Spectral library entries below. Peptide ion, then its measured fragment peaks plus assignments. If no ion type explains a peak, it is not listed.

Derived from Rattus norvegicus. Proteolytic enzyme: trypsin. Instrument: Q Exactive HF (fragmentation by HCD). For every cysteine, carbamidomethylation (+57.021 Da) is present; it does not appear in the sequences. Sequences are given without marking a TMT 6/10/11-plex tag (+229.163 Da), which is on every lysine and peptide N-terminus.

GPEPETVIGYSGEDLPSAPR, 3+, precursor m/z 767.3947
136.076 55 imm Y
171.113 4 int IG
175.119 8 y(1)
193.098 9 int GY-CO
201.124 4 int TV
221.092 5 int GY
227.103 4 int PE
230.171 32 intact tag
251.103 4 int YS
255.145 8 y(2)-NH3
264.150 5 y(5)^2+
272.172 33 y(2)
274.103 5 int SGE
287.192 3 b(1)
308.125 6 int GYS
310.140 19 int PET-H2O
328.151 4 int PET
343.210 6 y(3)
389.131 7 int SGED
430.241 7 y(4)
510.268 6 y(5)-NH3
513.287 52 b(3)
527.294 100 y(5)
592.329 4 b(4)-H2O
640.380 50 y(6)
739.384 27 b(5)
755.406 19 y(7)
812.441 4 a(6)
822.421 46 b(6)-H2O
840.431 51 b(6)
884.448 11 y(8)
911.502 16 a(7)
921.496 10 b(7)-H2O
939.499 78 b(7)
941.474 52 y(9)
1028.501 44 y(10)
1052.585 29 b(8)
1109.603 33 b(9)
1191.566 21 y(11)
1230.585 5 y(12)-H2O
1248.584 53 y(12)
1272.664 6 b(10)
1361.671 13 y(13)
P(correct): 99%

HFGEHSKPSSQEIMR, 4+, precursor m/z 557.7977
102.056 10 imm E
110.072 100 imm H
120.081 17 imm F
158.092 8 y(1)-NH3
175.119 49 y(1)
230.171 91 intact tag
286.163 10 b(3)^2+
350.684 13 b(4)^2+
367.229 30 b(1)
427.910 36 b(7)^3+
445.299 10 int SK
453.721 17 b(6)-H2O^2+
462.729 30 b(6)^2+
474.234 13 y(8)^2+
510.276 13 y(11)^3+
514.305 11 b(2)
530.279 17 y(4)-H2O
548.285 24 y(4)
553.292 26 y(12)^3+
553.544 27 parent-NH3^4+
571.318 20 b(3)
603.980 9 b(12)^3+
641.360 20 b(7)^2+
652.866 27 y(9)^2+
672.365 16 a(4)
676.343 11 y(5)
687.370 8 y(10)-H2O^2+
696.382 90 y(10)^2+
700.364 69 b(4)
724.887 7 b(9)-NH3^2+
763.380 24 y(6)
764.904 15 y(11)^2+
850.410 21 y(7)
857.935 11 y(13)^2+
930.444 6 y(8)-NH3
931.471 8 y(14)^2+
947.464 84 y(8)
P(correct): 99%

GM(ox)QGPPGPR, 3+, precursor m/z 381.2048
101.072 16 imm Q
112.088 31 imm R-NH3
158.092 29 y(1)-NH3
175.119 100 y(1)
230.170 74 intact tag
255.148 8 y(2)-NH3
287.192 11 b(1)
329.197 10 y(3)
409.219 10 y(4)-NH3
426.242 65 y(4)
434.230 22 b(2)
523.299 31 y(5)
534.291 7 a(3)
619.315 19 b(4)
P(correct): 99%

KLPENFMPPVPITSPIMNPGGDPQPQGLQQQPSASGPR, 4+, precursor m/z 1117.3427
175.119 4 y(1)
183.149 16 int LP-CO
198.124 4 int PQ-CO
211.144 17 int LP
226.119 28 int PQ
272.172 6 y(2)
283.139 6 int PQG
294.181 34 int PPV
312.194 6 int PIT
327.130 37 int PGGD
329.193 15 y(3)
342.185 4 int PIM
396.226 7 int PQGL
399.226 8 int PITS
416.225 16 y(4)
456.227 19 int PIMN
487.263 7 y(5)
504.320 12 int PPVPI
520.832 4 b(5)^2+
552.242 24 int PGGDPQ
574.296 4 y(6)
594.363 21 b(6)^2+
605.367 5 int PPVPIT
609.365 6 int PITSPI
652.342 5 int PQGLQQ
653.337 4 y(7)-H2O
659.885 66 b(7)^2+
671.348 99 y(7)
700.516 14 b(2)
708.412 17 b(8)^2+
717.363 8 y(14)-NH3^2+
725.875 58 y(14)^2+
756.936 4 b(9)^2+
799.406 23 y(8)
806.472 99 b(10)^2+
838.431 32 y(16)^2+
902.529 8 b(12)-H2O^2+
911.545 17 b(12)^2+
926.607 4 b(4)
927.460 22 y(9)
962.066 10 b(13)^2+
992.975 5 y(20)-NH3^2+
996.578 17 b(14)-H2O^2+
1001.492 38 y(20)^2+
1005.583 15 b(14)^2+
1055.523 22 y(10)
1110.650 9 b(16)^2+
1168.609 6 y(11)
1176.162 4 b(17)^2+
1180.574 6 y(23)^2+
1187.720 16 b(6)
1225.631 24 y(12)
1233.185 8 b(18)^2+
1233.688 13 b(18)^2+ M+1
1290.773 6 a(7)
1318.761 100 b(7)
1433.702 4 y(14)-NH3
1450.743 51 y(14)
1611.933 31 b(10)
1675.851 25 y(16)
1822.068 4 b(12)
2001.981 9 y(20)
P(correct): 99%